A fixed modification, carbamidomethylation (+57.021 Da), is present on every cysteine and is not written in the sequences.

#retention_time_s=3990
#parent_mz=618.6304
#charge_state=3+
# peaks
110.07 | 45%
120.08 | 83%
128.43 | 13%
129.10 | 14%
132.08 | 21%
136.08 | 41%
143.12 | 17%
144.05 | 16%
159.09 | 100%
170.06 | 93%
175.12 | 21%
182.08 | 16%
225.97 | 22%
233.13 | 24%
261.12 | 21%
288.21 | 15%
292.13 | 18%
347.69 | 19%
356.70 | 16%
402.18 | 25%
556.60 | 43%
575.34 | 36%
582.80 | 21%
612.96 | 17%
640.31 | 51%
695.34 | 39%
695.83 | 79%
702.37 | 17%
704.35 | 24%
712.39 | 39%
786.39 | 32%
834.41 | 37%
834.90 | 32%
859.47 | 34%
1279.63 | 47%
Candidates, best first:
1. WPYQN[+0.9840]GFTFHTWLR, near certain
Modifications: deamidation on N5; Monoisotopic mass: 1852.8685 Da; Mass error: +0.4 ppm; Bonds covered: 9 of 13; Source protein: Neurobeachin (LRBA, A0A8D2ZRB6); Stretches of unproven order: P2-Y3, G6-T8, T11-W12
Ions assigned: y1 at 175.12; y2 at 288.21; y4 at 575.34; y5 at 712.39; y5 2+ at 356.70; y6 at 859.47; y9 2+ at 582.80; y10 at 1279.63; y10 2+ at 640.31; y11 2+ at 704.35; y13 2+ at 834.41; y13 3+ at 556.60; y5-H2O 2+ at 347.69; y11-H2O 2+ at 695.34; y11-NH3 2+ at 695.83; prec-NH3 3+ at 612.96; PY-CO internal at 233.13; PY internal at 261.12; YQ internal at 292.13; imm(H) at 110.07; imm(F) at 120.08; imm(Y) at 136.08; imm(W) at 159.09

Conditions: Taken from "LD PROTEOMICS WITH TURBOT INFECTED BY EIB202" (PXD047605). Organism: Scophthalmus maximus. Sample conditions: material: liver lipid droplets; time: 48 hours post-injection; treatment: PBS injection (control). Proteolysis was carried out with trypsin. For these measurements the instrument was Q Exactive HF and fragmentation was done by HCD.